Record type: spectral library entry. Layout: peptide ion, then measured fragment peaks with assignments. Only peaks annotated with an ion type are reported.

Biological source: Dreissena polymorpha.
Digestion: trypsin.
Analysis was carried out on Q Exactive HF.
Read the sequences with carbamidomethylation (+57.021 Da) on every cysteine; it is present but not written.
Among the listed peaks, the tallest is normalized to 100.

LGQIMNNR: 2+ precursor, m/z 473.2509
84.05,15 immonium Q-17
86.10,100 immonium L/I
101.07,37 immonium Q
104.05,11 immonium M
143.12,11 a2
171.11,12 b2
175.12,11 y1
186.09,9 int. GQ
289.16,6 y2
299.17,16 b3
386.18,6 y3-17
403.21,15 y3
534.25,47 y4
647.33,31 y5
775.38,5 y6
815.38,6 y7-17
832.41,16 y7
Assignment confidence: 0.99

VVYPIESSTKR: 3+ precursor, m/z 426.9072
102.06,27 immonium E
175.12,11 y1
362.21,44 b3
441.24,8 b4-18
459.26,100 b4
572.34,12 b5
578.33,24 y5
707.37,19 y6
Assignment confidence: 0.90

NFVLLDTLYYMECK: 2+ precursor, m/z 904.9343
129.10,9 y1-18
136.08,10 immonium Y
147.11,8 y1
185.16,8 int. VL-28
213.16,8 int. VL
234.12,100 a2
262.12,78 b2
307.14,32 y2
312.15,13 int. LDT-18
327.13,7 int. YY
330.17,13 int. LDT
343.17,11 b3-18
344.16,12 b3-17
361.19,94 b3
418.17,14 y3-18
436.19,11 y3
474.27,9 b4
567.23,12 y4
730.29,8 y5
Assignment confidence: 0.99